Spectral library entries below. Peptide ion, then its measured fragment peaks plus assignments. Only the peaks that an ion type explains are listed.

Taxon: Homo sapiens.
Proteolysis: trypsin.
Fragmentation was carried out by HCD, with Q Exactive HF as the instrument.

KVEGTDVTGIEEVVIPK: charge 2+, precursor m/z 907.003
129.103 <51> [y1-H2O]
130.087 <10> [y1-NH3]
147.113 <24> [y1]
226.156 <16> [y2-H2O]
244.166 <100> [y2]
357.254 <11> [y3]
565.293 <9> [b11(2+)]
629.813 <18> [b12(2+)]
630.315 <20> [b6]
679.351 <8> [b13(2+)]
729.382 <11> [b7]
830.428 <6> [b8]
887.460 <7> [b9]
983.590 <5> [y9]
1000.532 <13> [b10]
1084.630 <8> [y10]
1129.576 <6> [b11]
1258.620 <20> [b12]
1357.684 <14> [b13]
1456.766 <25> [b14]
1569.842 <17> [b15]
1585.850 <4> [y15]
How sure: 99%